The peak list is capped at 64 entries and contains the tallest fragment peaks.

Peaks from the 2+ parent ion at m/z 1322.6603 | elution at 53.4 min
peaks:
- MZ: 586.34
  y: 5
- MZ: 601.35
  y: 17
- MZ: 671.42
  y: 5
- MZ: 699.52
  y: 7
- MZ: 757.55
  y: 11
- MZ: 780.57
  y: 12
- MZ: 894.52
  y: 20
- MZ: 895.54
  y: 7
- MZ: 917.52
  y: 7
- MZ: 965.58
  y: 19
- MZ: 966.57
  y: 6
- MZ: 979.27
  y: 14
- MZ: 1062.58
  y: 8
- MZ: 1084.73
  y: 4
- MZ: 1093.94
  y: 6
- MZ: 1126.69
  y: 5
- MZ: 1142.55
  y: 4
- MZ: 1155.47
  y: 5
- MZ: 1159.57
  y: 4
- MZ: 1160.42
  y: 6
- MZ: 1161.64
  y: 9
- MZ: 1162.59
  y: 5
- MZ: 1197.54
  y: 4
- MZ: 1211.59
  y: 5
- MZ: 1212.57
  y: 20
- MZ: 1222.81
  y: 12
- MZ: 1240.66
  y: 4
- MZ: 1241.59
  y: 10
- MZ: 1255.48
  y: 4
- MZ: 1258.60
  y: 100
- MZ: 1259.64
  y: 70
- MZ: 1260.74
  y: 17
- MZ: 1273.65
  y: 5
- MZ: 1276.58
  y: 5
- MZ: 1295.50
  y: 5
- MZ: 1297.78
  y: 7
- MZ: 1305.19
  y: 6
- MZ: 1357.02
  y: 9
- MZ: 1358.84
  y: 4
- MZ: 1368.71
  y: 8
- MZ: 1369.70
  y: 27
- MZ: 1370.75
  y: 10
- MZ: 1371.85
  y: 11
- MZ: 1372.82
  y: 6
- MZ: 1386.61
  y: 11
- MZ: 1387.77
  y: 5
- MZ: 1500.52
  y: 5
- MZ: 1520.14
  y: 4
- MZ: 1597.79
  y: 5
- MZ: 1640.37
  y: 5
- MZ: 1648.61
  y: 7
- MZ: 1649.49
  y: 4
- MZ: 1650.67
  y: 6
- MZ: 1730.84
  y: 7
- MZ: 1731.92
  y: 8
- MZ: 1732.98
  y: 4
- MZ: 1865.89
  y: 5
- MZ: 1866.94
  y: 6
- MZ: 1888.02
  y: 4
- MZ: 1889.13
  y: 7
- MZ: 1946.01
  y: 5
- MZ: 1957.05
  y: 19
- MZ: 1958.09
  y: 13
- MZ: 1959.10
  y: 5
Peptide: ISEETQPETEELPPVAHGVPITDR
Estimated probability: 99%
Not ruled out: none
Modified residues: none
Share of listed intensity explained: 65%
Bonds covered: 10 of 23
From protein: Protein IMPACT (Impact, O55091)
Taxon: Mus musculus
Observed mass: 2643.306 Da
Order not shown by the fragments: I1-S2, E3-Q6, P7-E8, T9-E11, P14-V15, G18-V19, P20-R24
What each peak is: {"1258.60": "y12", "1259.64": "y12 M+1", "1369.70": "b12-NH3", "894.52": "y8", "1957.05": "y18", "965.58": "y9", "601.35": "y5", "979.27": "y18++", "1958.09": "y18 M+1", "1222.81": "y22++", "1371.85": "y13", "757.55": "y7", "1386.61": "b12", "1370.75": "b12-NH3 M+1", "1161.64": "y11", "1368.71": "b12-H2O", "1731.92": "y16 M+1", "1730.84": "y16", "895.54": "y8 M+1", "1372.82": "y13 M+1", "966.57": "y9 M+1", "1387.77": "b12 M+1", "1162.59": "y11 M+1", "1273.65": "b11", "671.42": "b6-NH3", "1888.02": "b17", "1240.66": "y12-H2O", "1255.48": "b11-H2O"}

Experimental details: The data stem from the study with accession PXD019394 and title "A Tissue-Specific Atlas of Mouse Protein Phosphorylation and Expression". Sample source (organism): Mus musculus. The sample: run type: fraction series; material: brain; extract: whole proteome, in-gel tryptic digest; fraction: 9. Proteolysis was carried out with trypsin. Spectra from LTQ Orbitrap, fragmentation method CID. Fragments were measured at unit resolution, so match them within 0.5 m/z.